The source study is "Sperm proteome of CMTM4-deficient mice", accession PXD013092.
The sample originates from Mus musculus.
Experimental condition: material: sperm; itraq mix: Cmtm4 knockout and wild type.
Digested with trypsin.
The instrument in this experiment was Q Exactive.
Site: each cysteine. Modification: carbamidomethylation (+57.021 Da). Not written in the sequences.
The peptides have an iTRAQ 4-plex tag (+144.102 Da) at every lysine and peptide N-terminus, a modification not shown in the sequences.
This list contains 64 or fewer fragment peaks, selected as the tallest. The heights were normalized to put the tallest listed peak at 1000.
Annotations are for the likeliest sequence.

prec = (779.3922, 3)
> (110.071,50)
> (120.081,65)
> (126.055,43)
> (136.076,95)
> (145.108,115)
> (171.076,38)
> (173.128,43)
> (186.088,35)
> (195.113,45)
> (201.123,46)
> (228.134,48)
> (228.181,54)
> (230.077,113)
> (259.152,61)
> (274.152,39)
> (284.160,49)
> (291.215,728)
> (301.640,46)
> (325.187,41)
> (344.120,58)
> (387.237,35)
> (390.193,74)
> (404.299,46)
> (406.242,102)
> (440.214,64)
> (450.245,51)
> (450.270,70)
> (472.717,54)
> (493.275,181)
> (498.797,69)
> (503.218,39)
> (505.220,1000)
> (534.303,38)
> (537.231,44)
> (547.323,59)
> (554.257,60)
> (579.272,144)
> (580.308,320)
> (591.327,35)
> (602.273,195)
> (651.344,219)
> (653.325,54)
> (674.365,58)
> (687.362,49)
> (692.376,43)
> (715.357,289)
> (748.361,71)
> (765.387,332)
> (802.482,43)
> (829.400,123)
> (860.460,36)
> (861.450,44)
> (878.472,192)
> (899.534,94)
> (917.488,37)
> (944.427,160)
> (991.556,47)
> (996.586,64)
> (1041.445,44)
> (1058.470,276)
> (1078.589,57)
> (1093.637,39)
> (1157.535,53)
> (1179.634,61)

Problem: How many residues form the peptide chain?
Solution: Its length is 19 residues.

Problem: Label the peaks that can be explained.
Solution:
505.220	b3+
291.215	y1+
765.387	y6+
580.308	y4+
715.357	b5+
1058.470	b8+
651.344	y5+
602.273	b4+
878.472	y7+
493.275	y3+
944.427	b7+
829.400	b6+
145.108	cleaved tag
230.077	int(ND)
406.242	y2+
390.193	b2+
748.361	y6-NH3+
440.214	int(DPLN)
259.152	b1+
1179.634	y10+
554.257	int(PLNDN)
344.120	int(NDN)
1078.589	y9+
653.325	int(PLNDNV)
1157.535	b9+
687.362	a5+
228.134	int(LN)
991.556	y8+
201.123	int(VT)
195.113	y2-NH3++
1041.445	b8-NH3+
861.450	y7-NH3+
173.128	int(VT-CO)
325.187	int(PLN)
860.460	y7-H2O+
186.088	int(NA)

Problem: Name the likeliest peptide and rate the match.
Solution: NMDPLNDNVTSLLNASSDK (prob. 99%)

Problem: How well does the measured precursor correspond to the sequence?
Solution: Calculated m/z 779.3929 implies an error of -0.9 ppm.